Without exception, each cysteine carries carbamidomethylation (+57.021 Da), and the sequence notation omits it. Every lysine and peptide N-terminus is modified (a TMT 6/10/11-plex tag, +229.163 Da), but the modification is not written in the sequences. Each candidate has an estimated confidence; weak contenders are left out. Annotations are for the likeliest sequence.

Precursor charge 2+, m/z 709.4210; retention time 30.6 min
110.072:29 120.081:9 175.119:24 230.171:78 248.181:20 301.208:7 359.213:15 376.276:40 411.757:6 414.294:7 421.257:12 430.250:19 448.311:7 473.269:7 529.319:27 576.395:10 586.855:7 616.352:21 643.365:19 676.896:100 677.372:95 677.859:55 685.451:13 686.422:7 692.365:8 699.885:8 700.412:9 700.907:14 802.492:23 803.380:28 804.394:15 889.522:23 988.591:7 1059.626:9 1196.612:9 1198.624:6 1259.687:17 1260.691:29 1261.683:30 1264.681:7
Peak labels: 376.276 [y1]; 576.395 [y3]; 802.492 [y5]; 889.522 [y6]; 988.591 [y7]; 1059.626 [y8]; 359.213 [b1]; 430.250 [b2]; 529.319 [b3]; 616.352 [b4]; 700.412 [parent-18(2+)]; 700.907 [parent-17(2+)]; 230.171 [tag ion]
Call: EAVSPESLK
Match confidence: very strong, 99%
Mods: only the fixed ones
Backbone bonds with an ion: 6 of 8
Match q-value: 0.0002
From protein: Synaptotagmin-4 (Syt4, P50232)
Species: Rattus norvegicus
Residues whose order the peaks leave open: P5-E6, S7-L8

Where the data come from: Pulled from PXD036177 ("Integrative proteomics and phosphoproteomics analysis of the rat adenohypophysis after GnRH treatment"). Taxon: Rattus norvegicus. The sample was digested using trypsin. Acquisition details: instrument Q Exactive HF, fragmentation HCD.